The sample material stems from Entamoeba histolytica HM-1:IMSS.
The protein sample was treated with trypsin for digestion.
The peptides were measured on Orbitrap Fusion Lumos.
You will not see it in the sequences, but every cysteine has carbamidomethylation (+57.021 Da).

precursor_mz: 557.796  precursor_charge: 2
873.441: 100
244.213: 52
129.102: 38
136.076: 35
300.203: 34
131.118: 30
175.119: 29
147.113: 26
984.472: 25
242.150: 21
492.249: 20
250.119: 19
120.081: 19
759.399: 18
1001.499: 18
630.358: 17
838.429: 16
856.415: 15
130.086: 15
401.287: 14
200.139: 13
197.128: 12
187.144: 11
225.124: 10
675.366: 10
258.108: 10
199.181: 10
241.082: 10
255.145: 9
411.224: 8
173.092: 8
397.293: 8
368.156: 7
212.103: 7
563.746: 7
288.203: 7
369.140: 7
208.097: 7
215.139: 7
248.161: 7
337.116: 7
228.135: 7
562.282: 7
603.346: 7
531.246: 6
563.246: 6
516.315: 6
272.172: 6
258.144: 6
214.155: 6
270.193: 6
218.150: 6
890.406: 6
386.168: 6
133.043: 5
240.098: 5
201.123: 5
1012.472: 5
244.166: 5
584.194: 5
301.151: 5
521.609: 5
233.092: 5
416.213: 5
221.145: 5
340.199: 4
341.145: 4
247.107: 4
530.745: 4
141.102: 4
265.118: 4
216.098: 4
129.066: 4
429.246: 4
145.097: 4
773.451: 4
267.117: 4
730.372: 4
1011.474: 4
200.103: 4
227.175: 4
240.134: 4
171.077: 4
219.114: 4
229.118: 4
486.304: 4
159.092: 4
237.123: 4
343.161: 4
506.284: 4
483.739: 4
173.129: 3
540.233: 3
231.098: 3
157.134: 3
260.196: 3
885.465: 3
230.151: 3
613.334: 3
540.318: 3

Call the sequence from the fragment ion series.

Neutral mass 1113.577 Da (precursor m/z 557.796, 2+).

y series, C-terminal end first, starting from the mass of water plus a proton (19.018):
y1 175.119: +156.101 = R
y2 288.203: +113.084 = L/I
y3 401.287: +113.084 = L/I
y4 516.315: +115.028 = D
y5 630.358: +114.043 = N
y6 759.399: +129.041 = E
y7 873.441: +114.042 = N
y8 1001.499: +128.058 = Q
Delta mass, final y ion to intact peptide (MH+): 113.09 = L/I

For the matched peptide, IQNENDLIR, the calculated mass is 1113.578 Da. Note that the steps do not separate L from I.

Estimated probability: 0.99
Fragment annotation: 175.119 (y1); 214.155 (a2); 225.124 (b2-NH3); 242.150 (b2); 270.193 (y2-H2O); 288.203 (y2); 343.161 (internal NDL); 401.287 (y3); 492.249 (y8-H2O++); 516.315 (y4); 613.334 (y5-NH3); 630.358 (y5); 759.399 (y6); 856.415 (y7-NH3); 873.441 (y7); 984.472 (y8-NH3); 1001.499 (y8)